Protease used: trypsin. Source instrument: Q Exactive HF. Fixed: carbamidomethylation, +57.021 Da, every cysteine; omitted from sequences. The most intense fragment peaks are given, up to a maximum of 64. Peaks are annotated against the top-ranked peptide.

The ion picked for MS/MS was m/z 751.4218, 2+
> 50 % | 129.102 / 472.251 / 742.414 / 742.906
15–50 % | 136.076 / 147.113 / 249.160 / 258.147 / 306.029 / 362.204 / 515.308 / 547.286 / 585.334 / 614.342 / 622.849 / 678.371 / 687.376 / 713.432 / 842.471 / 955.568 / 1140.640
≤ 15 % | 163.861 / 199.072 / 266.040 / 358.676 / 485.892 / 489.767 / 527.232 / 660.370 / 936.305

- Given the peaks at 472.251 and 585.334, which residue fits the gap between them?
  They sit 113.083 apart, and that matches leucine or isoleucine (L/I) (residue mass 113.084).

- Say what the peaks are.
  y1-H2O 129.102
y1 147.113
y2-NH3 258.147
y3 362.204
b4 472.251
y5 547.286
b5 585.334
b11²⁺ 614.342
y11²⁺ 622.849
y6 660.370
b12²⁺ 678.371
b6 713.432
prec-H2O²⁺ 742.414
prec-NH3²⁺ 742.906
b7 842.471
b8 955.568
b10 1140.640

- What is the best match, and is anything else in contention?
  TRVDLKELGQSQK [0.99]

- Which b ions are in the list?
  b4, b5, b6, b7, b8, b10, b11 and b12.